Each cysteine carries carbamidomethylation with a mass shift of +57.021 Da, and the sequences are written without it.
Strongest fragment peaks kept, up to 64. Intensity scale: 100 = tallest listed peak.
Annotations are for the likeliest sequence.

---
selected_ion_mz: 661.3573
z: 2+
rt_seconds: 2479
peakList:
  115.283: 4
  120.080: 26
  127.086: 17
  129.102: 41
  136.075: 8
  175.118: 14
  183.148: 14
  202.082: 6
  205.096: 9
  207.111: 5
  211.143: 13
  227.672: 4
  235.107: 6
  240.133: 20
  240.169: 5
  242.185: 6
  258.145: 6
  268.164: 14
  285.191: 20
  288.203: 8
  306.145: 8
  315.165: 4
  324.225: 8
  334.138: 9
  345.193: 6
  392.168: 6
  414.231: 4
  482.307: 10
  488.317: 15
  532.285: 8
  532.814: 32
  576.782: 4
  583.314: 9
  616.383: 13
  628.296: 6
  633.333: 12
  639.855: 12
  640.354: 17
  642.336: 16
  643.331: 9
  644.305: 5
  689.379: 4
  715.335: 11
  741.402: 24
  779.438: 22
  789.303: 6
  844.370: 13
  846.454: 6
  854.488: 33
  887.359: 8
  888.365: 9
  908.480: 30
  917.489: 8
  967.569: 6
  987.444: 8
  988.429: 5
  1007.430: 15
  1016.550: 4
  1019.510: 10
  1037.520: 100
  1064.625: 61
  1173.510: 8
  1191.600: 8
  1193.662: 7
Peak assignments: y1 +R at 175.118; y2 +I at 288.203; y4 +SL at 488.317; y6 +YQ at 779.438; y7 +E at 908.480; y8 +E at 1037.520; b2 +LK(carb) at 285.191; b3 +E at 414.231; y8-H2O at 1019.510; y9-NH3 at 1191.600; b2-NH3 at 268.164; Y immonium at 136.075
Candidate sequences:
- LK(carb)EEYQSLIR (80%)
- (carb)-LKEEYQSLIR (10%)
From protein: Ubiquitin-fold modifier-conjugating enzyme 1 (UFC1, Q9Y3C8); Location: 32-41; Taxon: Homo sapiens

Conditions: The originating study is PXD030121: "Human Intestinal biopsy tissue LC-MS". The sample under study is from Homo sapiens. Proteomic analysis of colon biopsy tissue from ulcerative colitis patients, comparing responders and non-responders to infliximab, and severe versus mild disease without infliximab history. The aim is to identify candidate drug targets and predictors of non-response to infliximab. Sample details: material: colon biopsy tissue; clinical group: severe ulcerative colitis; treatment: none (no infliximab history). Protease for the digest: trypsin. Data were collected with HCD fragmentation on Orbitrap Exploris 480.